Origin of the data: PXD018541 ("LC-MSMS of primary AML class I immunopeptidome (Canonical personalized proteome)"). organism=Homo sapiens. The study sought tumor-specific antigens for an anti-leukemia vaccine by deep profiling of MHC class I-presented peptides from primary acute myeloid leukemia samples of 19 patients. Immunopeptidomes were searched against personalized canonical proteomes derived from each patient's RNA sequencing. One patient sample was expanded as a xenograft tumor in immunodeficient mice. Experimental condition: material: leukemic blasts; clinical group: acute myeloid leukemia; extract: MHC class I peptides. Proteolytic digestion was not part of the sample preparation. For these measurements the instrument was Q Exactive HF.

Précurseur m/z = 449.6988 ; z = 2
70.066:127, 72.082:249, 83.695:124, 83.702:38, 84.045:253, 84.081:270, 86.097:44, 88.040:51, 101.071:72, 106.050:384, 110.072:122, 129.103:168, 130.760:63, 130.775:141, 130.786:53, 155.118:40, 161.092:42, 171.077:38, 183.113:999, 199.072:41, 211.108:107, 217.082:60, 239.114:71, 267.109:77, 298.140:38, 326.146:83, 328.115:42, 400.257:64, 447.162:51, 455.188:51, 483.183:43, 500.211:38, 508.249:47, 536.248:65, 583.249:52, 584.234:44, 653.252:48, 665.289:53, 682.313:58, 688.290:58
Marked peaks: y(1) +S 106.05; y(4) +HEQ 500.21; y(6) +ST 688.29; b(2) +(-17.03)-QV 211.11; b(3) +S 298.14; b(5) +TH 536.25; b(6) +E 665.29; y(1)-H2O 88.04; y(2)-NH3 217.08; y(4)-NH3 483.18; y(5)-H2O 583.25; y(5)-NH3 584.23; a(1) 84.05; a(2) 183.11; a(5) 508.25; TH internal 239.11; HE internal 267.11; STH internal 326.15; STHE internal 455.19; imm V 72.08; imm Q 101.07; imm H 110.07
Best match: (-17.03)-QVSTHEQS [very strong]
Modifications: cyclisation to pyroglutamate on the N-terminus | Calculated monoisotopic mass: 897.3828 Da | Bond coverage: 6 of 7 | From protein: Filaggrin (FLG, P20930) | Order taken from the database: Q1-V2